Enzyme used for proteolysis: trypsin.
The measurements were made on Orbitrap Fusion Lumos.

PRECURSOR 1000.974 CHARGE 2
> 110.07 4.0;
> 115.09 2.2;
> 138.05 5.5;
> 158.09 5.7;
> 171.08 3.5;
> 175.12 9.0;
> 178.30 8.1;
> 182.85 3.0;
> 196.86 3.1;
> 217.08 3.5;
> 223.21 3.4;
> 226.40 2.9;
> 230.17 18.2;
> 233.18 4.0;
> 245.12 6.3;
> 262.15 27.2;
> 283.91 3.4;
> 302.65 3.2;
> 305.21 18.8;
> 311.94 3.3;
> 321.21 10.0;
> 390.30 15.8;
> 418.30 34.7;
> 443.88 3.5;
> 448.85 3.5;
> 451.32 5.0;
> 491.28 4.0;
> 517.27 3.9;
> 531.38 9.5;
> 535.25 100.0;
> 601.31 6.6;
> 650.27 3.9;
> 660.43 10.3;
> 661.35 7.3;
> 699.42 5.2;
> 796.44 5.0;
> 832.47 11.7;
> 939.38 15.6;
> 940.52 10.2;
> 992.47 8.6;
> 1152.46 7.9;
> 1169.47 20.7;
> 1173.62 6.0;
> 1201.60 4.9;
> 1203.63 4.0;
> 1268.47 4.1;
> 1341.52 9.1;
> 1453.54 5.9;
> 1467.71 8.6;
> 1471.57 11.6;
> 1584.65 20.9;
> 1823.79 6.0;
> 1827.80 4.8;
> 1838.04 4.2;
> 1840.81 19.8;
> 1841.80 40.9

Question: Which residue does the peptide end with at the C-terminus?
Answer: Arginine (R).

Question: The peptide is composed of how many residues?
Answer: It has 16 residues.

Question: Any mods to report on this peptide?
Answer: Yes, the peptide bears a TMTpro tag on the N-terminus.

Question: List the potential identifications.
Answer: [TMTpro]-LLEGDTEGTMDGSESR
Probability: 0.99

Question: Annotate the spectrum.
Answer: 535.25 [y5] | 418.30 [b1] | 262.15 [y2] | 1169.47 [y11] | 305.21 [whole tag] | 390.30 [a1] | 939.38 [y9] | 832.47 [b5] | 660.43 [b3] | 531.38 [b2] | 1341.52 [y13] | 175.12 [y1] | 245.12 [y2-NH3] | 1453.54 [y14-NH3] | 158.09 [y1-NH3] | 650.27 [y6] | 217.08 [internal-DT]

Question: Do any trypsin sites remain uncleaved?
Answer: No, none.